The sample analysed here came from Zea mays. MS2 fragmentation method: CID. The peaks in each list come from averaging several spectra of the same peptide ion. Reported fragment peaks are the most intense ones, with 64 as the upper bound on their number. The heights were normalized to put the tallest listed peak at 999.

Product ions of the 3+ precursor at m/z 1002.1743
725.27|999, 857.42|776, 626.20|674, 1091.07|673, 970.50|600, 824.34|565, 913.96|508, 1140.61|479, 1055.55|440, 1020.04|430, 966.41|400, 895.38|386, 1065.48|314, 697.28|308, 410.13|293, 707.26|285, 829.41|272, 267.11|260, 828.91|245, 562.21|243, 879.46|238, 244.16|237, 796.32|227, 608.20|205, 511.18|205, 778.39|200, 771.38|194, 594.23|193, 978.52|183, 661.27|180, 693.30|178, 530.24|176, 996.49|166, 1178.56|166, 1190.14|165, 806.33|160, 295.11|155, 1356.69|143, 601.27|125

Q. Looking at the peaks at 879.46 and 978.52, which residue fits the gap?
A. The spacing comes out at 99.06. That corresponds to valine (V), residue mass 99.07.

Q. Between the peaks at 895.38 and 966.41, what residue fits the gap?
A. Observed 71.03, residue mass 71.04, matched to alanine (A).

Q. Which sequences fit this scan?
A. YMDTDVVAAVILGTGTNAAYVEHANAIPK
Posterior probability: 0.99
Could also be: none

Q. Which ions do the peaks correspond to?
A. y2 244.16, y8 879.46, y9 978.52, y15++ 778.39, y16++ 828.91, y17++ 857.42, y18++ 913.96, y19++ 970.50, y20++ 1020.04, y21++ 1055.55, y22++ 1091.07, y23++ 1140.61, y24++ 1190.14, b2 295.11, b3 410.13, b4 511.18, b5 626.20, b6 725.27, b7 824.34, b8 895.38, b9 966.41, b10 1065.48, b11 1178.56, b5-H2O 608.20, b6-H2O 707.26, b7-H2O 806.33, a2 267.11, a6 697.28, precursor-NH3+++ 996.49, y16++ M+1 829.41